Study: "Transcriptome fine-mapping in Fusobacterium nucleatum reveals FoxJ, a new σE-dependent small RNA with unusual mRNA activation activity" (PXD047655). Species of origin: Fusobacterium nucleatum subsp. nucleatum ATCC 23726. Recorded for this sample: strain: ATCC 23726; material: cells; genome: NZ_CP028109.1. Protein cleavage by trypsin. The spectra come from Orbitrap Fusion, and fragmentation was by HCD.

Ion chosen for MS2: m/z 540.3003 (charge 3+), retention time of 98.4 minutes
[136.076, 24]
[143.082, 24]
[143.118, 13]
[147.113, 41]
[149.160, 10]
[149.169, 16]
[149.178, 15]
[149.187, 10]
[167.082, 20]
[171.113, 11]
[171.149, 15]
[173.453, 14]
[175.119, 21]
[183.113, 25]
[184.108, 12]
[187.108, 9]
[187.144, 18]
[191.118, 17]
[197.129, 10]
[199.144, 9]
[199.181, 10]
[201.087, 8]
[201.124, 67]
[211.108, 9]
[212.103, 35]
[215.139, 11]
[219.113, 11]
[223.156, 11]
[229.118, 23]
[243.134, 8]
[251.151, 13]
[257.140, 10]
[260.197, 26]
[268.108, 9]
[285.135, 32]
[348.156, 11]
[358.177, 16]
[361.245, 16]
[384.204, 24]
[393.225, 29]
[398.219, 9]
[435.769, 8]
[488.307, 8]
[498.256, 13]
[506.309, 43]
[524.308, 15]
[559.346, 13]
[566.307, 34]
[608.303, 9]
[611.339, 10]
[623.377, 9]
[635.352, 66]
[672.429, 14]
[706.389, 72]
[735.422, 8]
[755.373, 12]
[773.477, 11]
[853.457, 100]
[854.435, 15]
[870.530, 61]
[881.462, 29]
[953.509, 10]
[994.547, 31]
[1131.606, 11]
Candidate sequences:
* AAVVFHIEEVYTLK (very high)
Chemical formula: C77H119N17O21; Share of listed intensity explained: 20%; Cleavages seen: 9 of 13; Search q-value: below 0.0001; Source protein: Pyridoxamine 5'-phosphate oxidase family protein (pdxH2, D5RCF9); Protein's organism: Fusobacterium nucleatum; Measured neutral mass: 1617.879 Da; Order taken from the database: V3-F5
Fragment assignments:
147.113  y1
260.197  y2
361.245  y3
524.308  y4
623.377  y5
881.462  y7
994.547  y8
1131.606  y9
566.307  y9²⁺
143.082  b2
136.076  imm Y
Likely also present: EVFAEIFAR (2+), giving y1 175.119, b2 229.118, y3 393.225, y4 506.309, y5 635.352, y6 706.389, y7 853.457